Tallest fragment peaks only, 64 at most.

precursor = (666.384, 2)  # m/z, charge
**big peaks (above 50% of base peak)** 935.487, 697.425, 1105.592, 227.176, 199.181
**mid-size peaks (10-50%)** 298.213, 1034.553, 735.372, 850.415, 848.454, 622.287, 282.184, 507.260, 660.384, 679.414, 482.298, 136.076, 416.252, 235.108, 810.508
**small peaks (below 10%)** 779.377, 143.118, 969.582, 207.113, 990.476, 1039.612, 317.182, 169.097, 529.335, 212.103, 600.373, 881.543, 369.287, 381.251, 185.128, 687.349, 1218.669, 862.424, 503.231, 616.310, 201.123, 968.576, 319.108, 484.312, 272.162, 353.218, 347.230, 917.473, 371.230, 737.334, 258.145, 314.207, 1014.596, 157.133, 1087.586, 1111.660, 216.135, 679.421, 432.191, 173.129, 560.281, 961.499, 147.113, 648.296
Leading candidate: LLAVSLLDC(cam)TVK, 0.99
PTMs: carbamidomethylation on C9
Formula: C59H106N14O18S
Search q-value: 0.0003
Species: Mus musculus
Order not fixed by the main ion series: T10-V11
Peaks accounted for: y1 = 147.113, y3 = 347.230, y4 = 507.260, y5 = 622.287, y6 = 735.372, y7 = 848.454, y8 = 935.487, y9 = 1034.553, y10 = 1105.592, y11 = 1218.669, b2 = 227.176, b3 = 298.213, b5 = 484.312, y8-H2O = 917.473, y10-H2O = 1087.586, a2 = 199.181, int LA-CO = 157.133, int SL-CO = 173.129, int LA = 185.128, int SL = 201.123, int AVS = 258.145, int SLL = 314.207, int LAVS = 371.230

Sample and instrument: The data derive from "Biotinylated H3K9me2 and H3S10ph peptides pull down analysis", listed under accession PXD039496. The origin of the sample is Mus musculus. Sample details: strain: EGFP-SSC cell line; material: spermatogonial stem cell lysate; treatment: H3S10ph peptide bait; time: 48 h differentiation co-culture; extract: biotin-streptavidin peptide pull-down, on-bead digest. The peptides result from digestion with trypsin. Instrument: Orbitrap Fusion Lumos. Multiply charged fragments may be listed at their singly charged m/z, since the data were charge-deconvoluted.